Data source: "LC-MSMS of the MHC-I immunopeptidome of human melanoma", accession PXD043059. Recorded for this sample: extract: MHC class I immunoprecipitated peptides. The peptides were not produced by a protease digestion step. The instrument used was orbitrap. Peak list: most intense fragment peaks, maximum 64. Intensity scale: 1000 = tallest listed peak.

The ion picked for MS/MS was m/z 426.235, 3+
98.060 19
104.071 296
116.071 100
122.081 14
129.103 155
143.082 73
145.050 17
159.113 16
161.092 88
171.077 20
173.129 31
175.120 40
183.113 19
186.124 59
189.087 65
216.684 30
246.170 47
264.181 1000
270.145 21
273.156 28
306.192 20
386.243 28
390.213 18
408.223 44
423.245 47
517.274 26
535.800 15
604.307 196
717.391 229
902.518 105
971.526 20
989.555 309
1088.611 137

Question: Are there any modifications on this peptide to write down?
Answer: Nope.

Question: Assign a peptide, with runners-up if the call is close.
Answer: STVSGKLSNVER (99%)

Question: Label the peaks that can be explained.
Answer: 717.391 -> y(6); 604.307 -> y(5); 1088.611 -> y(10); 161.092 -> a(2); 189.087 -> b(2); 423.245 -> y(7) 2+; 175.120 -> y(1); 386.243 -> SGKL internal; 273.156 -> SGK internal; 517.274 -> y(4); 270.145 -> b(3)-H2O; 971.526 -> y(9)-H2O; 171.077 -> b(2)-H2O; 535.800 -> y(10)-H2O 2+

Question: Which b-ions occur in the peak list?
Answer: b2.